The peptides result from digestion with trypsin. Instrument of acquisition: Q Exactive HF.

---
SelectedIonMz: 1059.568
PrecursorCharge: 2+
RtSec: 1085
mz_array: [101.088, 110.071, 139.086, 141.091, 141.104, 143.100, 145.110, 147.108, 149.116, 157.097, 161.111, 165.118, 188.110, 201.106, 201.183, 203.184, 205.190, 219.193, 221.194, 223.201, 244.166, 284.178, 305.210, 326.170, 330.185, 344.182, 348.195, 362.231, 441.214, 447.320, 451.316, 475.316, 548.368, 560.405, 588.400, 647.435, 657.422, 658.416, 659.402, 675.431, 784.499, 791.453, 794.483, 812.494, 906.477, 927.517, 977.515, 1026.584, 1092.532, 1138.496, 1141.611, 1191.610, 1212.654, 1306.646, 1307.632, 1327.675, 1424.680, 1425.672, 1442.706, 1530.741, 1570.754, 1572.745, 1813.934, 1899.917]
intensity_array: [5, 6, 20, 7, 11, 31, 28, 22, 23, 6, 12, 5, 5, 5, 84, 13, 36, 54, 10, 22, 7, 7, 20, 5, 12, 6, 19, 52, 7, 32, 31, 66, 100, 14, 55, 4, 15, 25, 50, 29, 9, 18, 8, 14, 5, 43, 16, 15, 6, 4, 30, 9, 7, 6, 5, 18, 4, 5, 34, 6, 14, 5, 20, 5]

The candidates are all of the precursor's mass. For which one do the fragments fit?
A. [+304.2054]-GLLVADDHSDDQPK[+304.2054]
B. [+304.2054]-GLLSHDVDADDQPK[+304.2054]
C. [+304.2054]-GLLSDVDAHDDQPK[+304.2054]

(B)
Matched b and y ion counts: 12 for A, 20 for B and 13 for C.

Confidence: secure
What each peak is: 110.071: imm(H) | 305.210: cleaved tag | 362.231: b1 | 447.320: a2 | 451.316: y1 | 475.316: b2 | 548.368: y2 | 560.405: a3 | 588.400: b3 | 647.435: a4 | 657.422: b4-H2O | 658.416: y3-H2O | 659.402: y3-NH3 | 675.431: b4 | 784.499: a5 | 791.453: y4 | 794.483: b5-H2O | 812.494: b5 | 906.477: y5 | 927.517: b6 | 977.515: y6 | 1026.584: b7 | 1092.532: y7 | 1141.611: b8 | 1191.610: y8 | 1212.654: b9 | 1306.646: y9 | 1327.675: b10 | 1424.680: b11-H2O | 1425.672: y10-H2O | 1442.706: b11 | 1570.754: b12